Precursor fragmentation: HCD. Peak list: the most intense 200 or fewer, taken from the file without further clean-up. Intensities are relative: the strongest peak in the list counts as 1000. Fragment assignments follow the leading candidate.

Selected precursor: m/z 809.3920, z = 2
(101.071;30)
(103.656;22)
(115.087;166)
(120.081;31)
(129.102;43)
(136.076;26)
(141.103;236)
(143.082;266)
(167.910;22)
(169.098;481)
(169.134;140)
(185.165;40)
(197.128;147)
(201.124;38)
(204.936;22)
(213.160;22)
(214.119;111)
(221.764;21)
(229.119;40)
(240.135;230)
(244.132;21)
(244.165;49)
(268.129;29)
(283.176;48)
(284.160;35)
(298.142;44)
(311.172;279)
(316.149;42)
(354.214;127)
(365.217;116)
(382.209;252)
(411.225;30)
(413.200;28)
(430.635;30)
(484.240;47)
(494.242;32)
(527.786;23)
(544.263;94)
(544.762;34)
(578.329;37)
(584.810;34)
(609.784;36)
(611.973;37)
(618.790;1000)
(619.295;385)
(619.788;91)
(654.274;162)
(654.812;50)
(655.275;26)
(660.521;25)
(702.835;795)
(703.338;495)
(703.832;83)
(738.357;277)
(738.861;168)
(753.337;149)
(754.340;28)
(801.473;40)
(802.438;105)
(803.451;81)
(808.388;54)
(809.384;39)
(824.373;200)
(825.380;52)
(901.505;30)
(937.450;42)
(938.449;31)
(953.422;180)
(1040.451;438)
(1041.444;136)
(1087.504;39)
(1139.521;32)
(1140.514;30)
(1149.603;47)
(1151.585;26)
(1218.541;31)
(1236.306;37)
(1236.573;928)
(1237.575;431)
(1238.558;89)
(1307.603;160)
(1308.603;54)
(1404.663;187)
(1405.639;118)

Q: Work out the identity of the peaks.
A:
115.09,a2
141.10,internal-AP-CO
143.08,b2
169.10,internal-AP
169.13,internal-PV-CO
197.13,internal-PV
214.12,b3
240.14,internal-AAP
283.18,a4
284.16,internal-PVS
298.14,internal-VSE-H2O
311.17,b4
316.15,internal-VSE
354.21,a5
365.22,internal-PAPV
382.21,b5
484.24,internal-PVSEA
494.24,y4
578.33,b7
609.78,y11-H2O++
618.79,y11++
619.30,y11++ 13C
654.27,y5
655.28,y5 13C
702.84,y13++
703.34,y13++ 13C
738.36,y14++
738.86,y14++ 13C
753.34,y6
754.34,y6 13C
824.37,y7
825.38,y7 13C
953.42,y8
1040.45,y9
1139.52,y10
1140.51,y10 13C
1236.57,y11
1237.58,y11 13C
1307.60,y12
1308.60,y12 13C
1404.66,y13

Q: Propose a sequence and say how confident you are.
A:
1. AAAPAPVSEAVC(+57.02)RTSM (almost certain, 99%)

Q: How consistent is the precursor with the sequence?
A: Expected m/z 809.3898; deviation +2.7 ppm.

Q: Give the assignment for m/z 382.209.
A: Ion: b5. m/z: 382.209. Corresponds to the first 5 residues (AAAPA), charge 1+.